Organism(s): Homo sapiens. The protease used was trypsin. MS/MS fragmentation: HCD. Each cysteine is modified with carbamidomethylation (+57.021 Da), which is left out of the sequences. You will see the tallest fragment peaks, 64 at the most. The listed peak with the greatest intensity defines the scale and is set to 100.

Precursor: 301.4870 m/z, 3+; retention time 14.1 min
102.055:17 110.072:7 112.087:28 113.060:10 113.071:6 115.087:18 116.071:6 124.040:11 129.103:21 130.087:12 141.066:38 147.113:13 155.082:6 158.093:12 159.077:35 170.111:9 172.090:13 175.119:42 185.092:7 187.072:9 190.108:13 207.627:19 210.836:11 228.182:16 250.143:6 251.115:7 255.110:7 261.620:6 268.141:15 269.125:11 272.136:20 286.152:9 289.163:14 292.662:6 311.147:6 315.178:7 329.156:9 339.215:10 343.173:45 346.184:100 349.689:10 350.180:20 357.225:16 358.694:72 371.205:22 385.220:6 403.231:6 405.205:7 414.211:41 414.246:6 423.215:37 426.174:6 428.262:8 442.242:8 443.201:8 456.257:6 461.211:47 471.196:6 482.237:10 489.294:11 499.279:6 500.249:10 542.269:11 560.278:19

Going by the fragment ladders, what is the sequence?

Precursor: m/z 301.4870; charge: 3+; neutral mass: 901.439 Da.

y series, read from the C-terminus, starting from water plus a proton (19.018):
y1 175.119: +156.101 = R
y2 289.163: +114.044 = N
y3 346.184: +57.021 = G
y4 461.211: +115.027 = D
y5 560.278: +99.067 = V
From the final y ion to the full peptide (MH+): 342.17 = possibly R + W

b ions: N-terminus first, starting mass one proton (1.007):
b(n) 187.072: +186.065 = possibly W, or A + D, or E + G
b(n) 343.173: +156.101 = R
b(n) 442.242: +99.069 = V

The steps fix [gap 186.065]RVDGNR, where a mass stands for residues that they leave open.

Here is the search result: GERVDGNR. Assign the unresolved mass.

- GE: calculated 186.064, observed 186.065
The peptide's calculated mass is 901.437 Da.

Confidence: 0.99
Peak labels: E immonium = 102.055, R-NH3 immonium = 112.087, y1-NH3 = 158.093, a2 = 159.077, b3²⁺ = 172.090, y1 = 175.119, b2 = 187.072, int ER-H2O = 268.141, y2-NH3 = 272.136, int ER = 286.152, y2 = 289.163, a3 = 315.178, y3-NH3 = 329.156, b3 = 343.173, y3 = 346.184, y6-H2O²⁺ = 349.689, y6-NH3²⁺ = 350.180, y6²⁺ = 358.694, int RVD = 371.205, int ERV = 385.220, y7-H2O²⁺ = 414.211, a4 = 414.246, y7²⁺ = 423.215, b4 = 442.242, y4-H2O = 443.201, y4 = 461.211, int ERVD = 500.249, y5-H2O = 542.269, y5 = 560.278